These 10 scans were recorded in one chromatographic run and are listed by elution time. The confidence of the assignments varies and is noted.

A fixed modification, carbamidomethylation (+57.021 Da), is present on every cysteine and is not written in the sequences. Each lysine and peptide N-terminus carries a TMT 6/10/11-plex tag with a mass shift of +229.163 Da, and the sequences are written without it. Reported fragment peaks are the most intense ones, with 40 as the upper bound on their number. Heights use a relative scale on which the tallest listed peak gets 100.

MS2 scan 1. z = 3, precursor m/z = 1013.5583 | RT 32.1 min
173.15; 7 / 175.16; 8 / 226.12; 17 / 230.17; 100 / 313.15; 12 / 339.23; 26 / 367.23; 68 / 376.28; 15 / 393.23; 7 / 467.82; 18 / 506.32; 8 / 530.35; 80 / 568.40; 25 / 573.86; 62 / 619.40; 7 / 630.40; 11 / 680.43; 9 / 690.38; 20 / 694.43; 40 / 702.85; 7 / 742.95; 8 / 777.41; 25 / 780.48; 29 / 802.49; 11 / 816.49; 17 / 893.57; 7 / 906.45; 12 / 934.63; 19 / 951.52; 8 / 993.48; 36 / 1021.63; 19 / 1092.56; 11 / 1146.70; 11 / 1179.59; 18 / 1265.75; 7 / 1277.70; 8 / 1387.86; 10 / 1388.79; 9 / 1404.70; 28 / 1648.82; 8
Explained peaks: 226.12 internal-QP, 230.17 whole tag, 313.15 internal-PQS, 339.23 a(1), 367.23 b(1), 376.28 y(1), 467.82 b(4)^2, 530.35 y(3), 568.40 internal-PLK, 573.86 b(6)^2, 690.38 y(4), 702.85 y(11)^2, 777.41 y(5), 780.48 internal-PLKPD, 906.45 y(6), 934.63 b(4), 993.48 y(7), 1092.56 y(8), 1146.70 b(6), 1179.59 y(9), 1388.79 b(8), 1404.70 y(11), 1648.82 y(13)
First choice: HPLKPDNQPFPQSVSESCPGK as its M+2 isotope
How sure: fairly high

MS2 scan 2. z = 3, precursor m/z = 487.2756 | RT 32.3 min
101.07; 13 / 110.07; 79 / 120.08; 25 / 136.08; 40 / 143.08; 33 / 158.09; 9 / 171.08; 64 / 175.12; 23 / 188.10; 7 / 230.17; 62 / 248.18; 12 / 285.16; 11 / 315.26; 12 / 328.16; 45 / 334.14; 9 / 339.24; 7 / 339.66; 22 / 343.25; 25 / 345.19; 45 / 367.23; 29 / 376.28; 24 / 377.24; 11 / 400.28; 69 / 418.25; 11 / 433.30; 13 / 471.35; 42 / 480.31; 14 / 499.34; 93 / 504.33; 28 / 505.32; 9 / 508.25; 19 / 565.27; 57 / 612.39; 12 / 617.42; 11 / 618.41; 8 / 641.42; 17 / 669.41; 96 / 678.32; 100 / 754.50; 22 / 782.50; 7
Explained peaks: 136.08 immonium Y, 143.08 internal-P[Oxidation]G-CO, 158.09 y(1)-NH3, 171.08 internal-P[Oxidation]G, 175.12 y(1), 230.17 whole tag, 315.26 a(1), 328.16 y(3)-NH3, 334.14 internal-P[Oxidation]GY, 339.66 y(6)^2, 343.25 b(1), 345.19 y(3), 400.28 b(2), 471.35 a(3), 499.34 b(3), 508.25 y(4), 565.27 y(5), 612.39 b(4), 641.42 a(5), 669.41 b(5), 678.32 y(6), 754.50 a(6), 782.50 b(6)
First choice: LGVP[Oxidation]GLP[Oxidation]GYP[Oxidation]GR
How sure: medium

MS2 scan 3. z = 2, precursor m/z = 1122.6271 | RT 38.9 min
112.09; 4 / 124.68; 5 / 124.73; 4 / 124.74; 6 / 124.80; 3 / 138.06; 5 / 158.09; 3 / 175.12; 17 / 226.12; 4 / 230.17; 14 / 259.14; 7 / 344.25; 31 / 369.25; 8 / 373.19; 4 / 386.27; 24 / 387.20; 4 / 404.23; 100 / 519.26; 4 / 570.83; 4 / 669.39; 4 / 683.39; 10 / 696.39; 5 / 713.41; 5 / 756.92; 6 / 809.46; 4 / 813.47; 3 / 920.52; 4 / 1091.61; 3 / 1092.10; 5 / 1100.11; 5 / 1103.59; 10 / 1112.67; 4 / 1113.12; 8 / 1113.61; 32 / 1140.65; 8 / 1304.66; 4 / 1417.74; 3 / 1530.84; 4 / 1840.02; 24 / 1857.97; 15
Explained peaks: 112.09 immonium R-NH3, 158.09 y(1)-NH3, 175.12 y(1), 226.12 internal-PQ, 230.17 whole tag, 259.14 y(2)-NH3, 373.19 internal-PQF, 386.27 b(1), 387.20 y(4)-NH3, 404.23 y(4), 519.26 y(5), 683.39 b(10)^2, 696.39 b(4)-NH3, 713.41 b(4), 756.92 b(11)^2, 809.46 b(5)-NH3, 813.47 b(12)^2, 920.52 b(14)^2, 1103.59 y(10), 1112.67 a(8), 1113.12 parent-H2O^2, 1113.61 parent-NH3^2, 1140.65 b(8), 1304.66 y(12), 1417.74 y(13), 1530.84 y(14), 1840.02 b(14), 1857.97 y(17)
First choice: RPTELLSNPQFIVDGATR as its M+1 isotope
How sure: high

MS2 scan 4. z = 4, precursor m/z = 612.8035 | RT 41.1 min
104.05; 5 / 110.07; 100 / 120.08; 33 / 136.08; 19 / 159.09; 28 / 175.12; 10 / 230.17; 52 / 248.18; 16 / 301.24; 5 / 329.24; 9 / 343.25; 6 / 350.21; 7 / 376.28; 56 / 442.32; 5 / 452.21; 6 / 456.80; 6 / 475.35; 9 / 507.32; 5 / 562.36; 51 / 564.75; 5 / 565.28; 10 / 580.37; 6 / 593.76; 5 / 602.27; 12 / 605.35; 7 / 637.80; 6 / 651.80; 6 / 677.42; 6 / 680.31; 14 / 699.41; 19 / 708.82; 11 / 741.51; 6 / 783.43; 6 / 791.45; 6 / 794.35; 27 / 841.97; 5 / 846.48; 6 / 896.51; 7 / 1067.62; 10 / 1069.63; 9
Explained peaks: 110.07 immonium H, 120.08 immonium F, 136.08 immonium Y, 159.09 immonium W, 230.17 whole tag, 350.21 y(3)^2, 376.28 y(1), 562.36 y(2), 564.75 b(8)-H2O^2, 565.28 b(3), 593.76 b(9)-NH3^2, 602.27 b(9)^2, 651.80 b(10)^2, 680.31 b(4), 699.41 y(3), 708.82 b(11)^2, 794.35 b(5), 846.48 y(4)
First choice: YGDN[Deamidated]NHSQGVNWFHWK
How sure: fairly high

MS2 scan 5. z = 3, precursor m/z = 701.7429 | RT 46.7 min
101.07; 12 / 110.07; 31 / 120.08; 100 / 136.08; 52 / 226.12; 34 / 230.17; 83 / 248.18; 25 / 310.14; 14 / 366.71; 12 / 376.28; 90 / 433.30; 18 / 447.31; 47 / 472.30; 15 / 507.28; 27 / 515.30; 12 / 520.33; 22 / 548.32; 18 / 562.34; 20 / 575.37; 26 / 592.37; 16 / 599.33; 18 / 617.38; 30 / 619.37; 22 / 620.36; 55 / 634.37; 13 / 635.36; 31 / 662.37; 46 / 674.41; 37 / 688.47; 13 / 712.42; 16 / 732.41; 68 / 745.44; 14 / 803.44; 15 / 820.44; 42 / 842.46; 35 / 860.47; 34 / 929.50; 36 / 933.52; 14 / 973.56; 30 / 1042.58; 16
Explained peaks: 101.07 immonium Q, 120.08 immonium F, 136.08 immonium Y, 230.17 whole tag, 310.14 internal-PPD, 376.28 y(1), 447.31 y(2), 507.28 b(2), 575.37 y(3), 592.37 a(3), 620.36 b(3), 929.50 b(6), 1042.58 b(7)
First choice: YNLPPDLPQFIQAK as its M+1 isotope
How sure: high

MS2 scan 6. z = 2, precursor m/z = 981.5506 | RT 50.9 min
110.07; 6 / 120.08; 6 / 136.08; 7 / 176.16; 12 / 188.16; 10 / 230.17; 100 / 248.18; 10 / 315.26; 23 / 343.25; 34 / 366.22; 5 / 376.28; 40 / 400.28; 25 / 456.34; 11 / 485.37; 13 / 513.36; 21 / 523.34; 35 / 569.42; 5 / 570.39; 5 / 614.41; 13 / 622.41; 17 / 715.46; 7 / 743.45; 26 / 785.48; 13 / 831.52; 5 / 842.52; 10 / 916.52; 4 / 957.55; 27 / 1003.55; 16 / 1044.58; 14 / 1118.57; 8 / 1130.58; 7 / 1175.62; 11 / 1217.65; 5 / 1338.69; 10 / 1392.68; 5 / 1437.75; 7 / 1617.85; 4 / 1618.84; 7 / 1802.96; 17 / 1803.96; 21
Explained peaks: 120.08 immonium F, 136.08 immonium Y, 230.17 whole tag, 315.26 a(1), 343.25 b(1), 376.28 y(1), 400.28 b(2), 485.37 a(3), 513.36 b(3), 523.34 y(2), 614.41 b(4), 622.41 y(3), 715.46 a(5), 743.45 b(5), 785.48 y(4), 842.52 b(6), 916.52 y(5), 957.55 b(7), 1003.55 y(6), 1044.58 b(8), 1118.57 y(7), 1175.62 b(9), 1217.65 y(8), 1338.69 b(10), 1437.75 b(11), 1617.85 y(12), 1618.84 y(12) 13C
First choice: LGLTEVDSMYVFK as its M+2 isotope
How sure: high

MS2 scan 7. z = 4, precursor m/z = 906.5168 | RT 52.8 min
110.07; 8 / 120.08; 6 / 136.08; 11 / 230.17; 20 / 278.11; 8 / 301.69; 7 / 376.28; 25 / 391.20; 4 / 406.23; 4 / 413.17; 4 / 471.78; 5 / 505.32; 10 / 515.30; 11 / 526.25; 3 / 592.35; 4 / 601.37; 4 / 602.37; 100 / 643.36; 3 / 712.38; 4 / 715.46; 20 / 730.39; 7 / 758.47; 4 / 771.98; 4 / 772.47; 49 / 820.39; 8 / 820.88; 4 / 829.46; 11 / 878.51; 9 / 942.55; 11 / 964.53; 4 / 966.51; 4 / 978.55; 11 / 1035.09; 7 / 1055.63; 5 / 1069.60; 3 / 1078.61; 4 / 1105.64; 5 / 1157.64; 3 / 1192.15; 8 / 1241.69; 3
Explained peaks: 136.08 immonium Y, 230.17 whole tag, 278.11 internal-YN, 301.69 y(3)^2, 376.28 y(1), 391.20 internal-YNL, 505.32 y(2), 515.30 b(3), 602.37 y(3), 643.36 b(4), 712.38 b(5)-H2O, 715.46 y(4), 730.39 b(5), 772.47 b(10)^2, 829.46 b(6), 942.55 b(7), 1055.63 b(8), 1105.64 y(7)
First choice: AVDQSVLLMKP[Oxidation]DAELSASSVYNLLPEK as its M+2 isotope
How sure: medium
Other candidates: AVDQSVLLM[Oxidation]KPDAELSASSVYNLLPEK as its M+2 isotope (very low)
The doubt is over which residue is modified.

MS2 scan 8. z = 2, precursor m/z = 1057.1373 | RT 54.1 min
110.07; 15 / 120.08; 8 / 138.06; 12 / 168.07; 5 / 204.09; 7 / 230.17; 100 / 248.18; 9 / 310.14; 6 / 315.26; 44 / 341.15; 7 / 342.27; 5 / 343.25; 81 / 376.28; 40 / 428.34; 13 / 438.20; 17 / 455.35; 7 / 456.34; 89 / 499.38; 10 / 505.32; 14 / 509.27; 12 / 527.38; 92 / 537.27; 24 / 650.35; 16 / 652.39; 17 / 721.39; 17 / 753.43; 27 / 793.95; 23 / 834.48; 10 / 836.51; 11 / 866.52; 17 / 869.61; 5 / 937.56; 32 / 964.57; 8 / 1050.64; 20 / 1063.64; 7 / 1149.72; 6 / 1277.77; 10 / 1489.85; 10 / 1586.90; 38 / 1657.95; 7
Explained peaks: 120.08 immonium F, 230.17 whole tag, 310.14 internal-PPD, 315.26 a(1), 341.15 internal-PDQ, 343.25 b(1), 376.28 y(1), 428.34 a(2), 438.20 internal-PPDQ, 456.34 b(2), 499.38 a(3), 505.32 y(2), 527.38 b(3), 537.27 internal-PPDQV, 650.35 internal-PPDQVI, 652.39 y(3), 753.43 y(4), 793.95 y(12)^2, 836.51 b(6), 866.52 y(5), 937.56 y(6), 964.57 b(7), 1050.64 y(7), 1063.64 b(8), 1149.72 y(8), 1277.77 y(9), 1489.85 y(11), 1586.90 y(12), 1657.95 y(13)
First choice: IIAPPDQVIALTFEK
How sure: high

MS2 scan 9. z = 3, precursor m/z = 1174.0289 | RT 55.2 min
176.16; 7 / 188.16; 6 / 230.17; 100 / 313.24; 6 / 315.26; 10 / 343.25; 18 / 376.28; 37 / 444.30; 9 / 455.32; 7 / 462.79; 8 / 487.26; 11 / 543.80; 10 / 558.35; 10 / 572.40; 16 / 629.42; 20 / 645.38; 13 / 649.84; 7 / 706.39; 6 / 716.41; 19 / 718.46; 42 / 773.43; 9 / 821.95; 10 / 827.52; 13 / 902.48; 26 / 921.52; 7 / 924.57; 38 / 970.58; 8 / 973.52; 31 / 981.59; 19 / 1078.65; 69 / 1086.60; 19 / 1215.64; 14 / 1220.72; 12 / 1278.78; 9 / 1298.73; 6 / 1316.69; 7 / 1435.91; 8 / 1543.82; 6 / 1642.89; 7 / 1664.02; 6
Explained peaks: 230.17 whole tag, 315.26 a(1), 343.25 b(1), 376.28 y(1), 444.30 b(2), 455.32 internal-KP, 462.79 y(7)^2, 558.35 b(3), 572.40 y(3), 629.42 y(4), 645.38 b(4), 716.41 b(5), 718.46 y(10)^2, 773.43 b(6), 827.52 y(6), 902.48 b(7), 924.57 y(7), 973.52 b(8), 981.59 y(8), 1078.65 y(9), 1086.60 b(9), 1215.64 b(10), 1220.72 b(19)^2, 1316.69 b(11), 1435.91 y(10), 1543.82 b(13), 1642.89 b(14), 1664.02 y(12)
First choice: LTNSAGEAIETLNVIVLDKPGPPTGPVK as its M+2 isotope
How sure: high

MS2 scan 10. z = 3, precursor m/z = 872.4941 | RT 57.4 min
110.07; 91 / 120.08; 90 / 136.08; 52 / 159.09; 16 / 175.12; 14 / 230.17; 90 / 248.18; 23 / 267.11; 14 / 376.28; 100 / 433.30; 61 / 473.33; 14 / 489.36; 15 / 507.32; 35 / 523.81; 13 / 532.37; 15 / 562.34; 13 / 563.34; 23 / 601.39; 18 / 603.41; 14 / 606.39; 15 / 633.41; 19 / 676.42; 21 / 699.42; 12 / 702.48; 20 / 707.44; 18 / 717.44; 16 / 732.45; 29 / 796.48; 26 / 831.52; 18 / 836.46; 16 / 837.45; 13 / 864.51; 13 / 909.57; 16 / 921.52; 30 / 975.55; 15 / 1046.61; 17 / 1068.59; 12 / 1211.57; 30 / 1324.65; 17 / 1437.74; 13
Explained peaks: 120.08 immonium F, 230.17 whole tag, 376.28 y(1), 433.30 y(2), 562.34 y(3), 563.34 y(3) 13C, 699.42 b(5)-H2O, 717.44 b(5), 732.45 y(5), 864.51 b(6), 921.52 b(7), 1068.59 b(8)
First choice: TTLTAFGFASADLIEIGLEGK as its M+3 isotope
How sure: fairly high

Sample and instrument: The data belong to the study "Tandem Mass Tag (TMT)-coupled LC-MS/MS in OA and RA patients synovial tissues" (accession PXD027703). The sample was obtained from Homo sapiens. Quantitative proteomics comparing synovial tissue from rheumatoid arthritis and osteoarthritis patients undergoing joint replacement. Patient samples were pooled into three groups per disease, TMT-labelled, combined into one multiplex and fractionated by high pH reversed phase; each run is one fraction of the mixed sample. Recorded for this sample: run type: fraction series; material: synovial tissue; mixed groups: rheumatoid arthritis pools and osteoarthritis pools; extract: high pH reversed-phase peptide fraction. The proteins underwent trypsin digestion. The fragmentation method was HCD, and the measurements were made on Q Exactive.